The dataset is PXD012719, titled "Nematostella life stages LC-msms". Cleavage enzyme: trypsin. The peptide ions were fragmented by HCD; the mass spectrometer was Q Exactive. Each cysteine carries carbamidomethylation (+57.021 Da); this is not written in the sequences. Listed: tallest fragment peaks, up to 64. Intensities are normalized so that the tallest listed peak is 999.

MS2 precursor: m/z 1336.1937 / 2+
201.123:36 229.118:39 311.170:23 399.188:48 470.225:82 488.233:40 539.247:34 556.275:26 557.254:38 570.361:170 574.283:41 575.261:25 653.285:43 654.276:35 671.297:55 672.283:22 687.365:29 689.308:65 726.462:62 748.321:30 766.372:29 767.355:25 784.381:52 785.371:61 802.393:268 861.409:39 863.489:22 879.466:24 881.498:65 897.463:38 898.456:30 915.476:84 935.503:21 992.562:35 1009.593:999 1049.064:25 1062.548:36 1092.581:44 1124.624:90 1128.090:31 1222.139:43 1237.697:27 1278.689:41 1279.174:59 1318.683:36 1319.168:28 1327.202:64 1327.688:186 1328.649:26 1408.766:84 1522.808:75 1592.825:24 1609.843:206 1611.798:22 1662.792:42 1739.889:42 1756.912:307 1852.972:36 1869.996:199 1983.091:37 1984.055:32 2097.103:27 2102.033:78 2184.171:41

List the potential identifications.
1) DISTASNIIFSNGNLDPWRPGGVLK (confidence 0.99)

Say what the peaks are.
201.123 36 a2
229.118 39 b2
311.170 23 PGGV internal
399.188 48 b4-H2O
470.225 82 b5-H2O
488.233 40 b5
539.247 34 unknown
556.275 26 unknown
557.254 38 b6-H2O
570.361 170 y6
574.283 41 unknown
575.261 25 b6
653.285 43 unknown
654.276 35 unknown
671.297 55 b7-H2O
672.283 22 b7-NH3
687.365 29 unknown
689.308 65 b7
726.462 62 y7
748.321 30 unknown
766.372 29 unknown
767.355 25 unknown
784.381 52 b8-H2O
785.371 61 b8-NH3
802.393 268 b8
861.409 39 unknown
863.489 22 unknown
879.466 24 unknown
881.498 65 unknown
897.463 38 b9-H2O
898.456 30 b9-NH3
915.476 84 b9
935.503 21 y17(2+)
992.562 35 y9-NH3
1009.593 999 y9
1049.064 25 y19(2+)
1062.548 36 b10
1092.581 44 y20(2+)
1124.624 90 y10
1128.090 31 y21(2+)
1222.139 43 y23(2+)
1237.697 27 y11
1278.689 41 y24(2+)
1279.174 59 unknown
1318.683 36 unknown
1319.168 28 unknown
1327.202 64 p-H2O(2+)
1327.688 186 p-NH3(2+)
1328.649 26 unknown
1408.766 84 y13
1522.808 75 y14
1592.825 24 y15-NH3
1609.843 206 y15
1611.798 22 unknown
1662.792 42 b16
1739.889 42 y16-NH3
1756.912 307 y16
1852.972 36 y17-NH3
1869.996 199 y17
1983.091 37 y18
1984.055 32 unknown
2097.103 27 y19
2102.033 78 b19
2184.171 41 y20

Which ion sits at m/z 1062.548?
The signal at m/z 1062.548 corresponds to b10, namely the first 10 residues (DISTASNIIF), charge 1+.

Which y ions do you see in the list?
y6, y7, y9, y10, y11, y13, y14, y15, y16, y17, y18, y19, y20, y21, y23 and y24.

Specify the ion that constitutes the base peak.
The annotation at m/z 1009.593 is y9, which stands for the last 9 residues (PWRPGGVLK), charge 1+.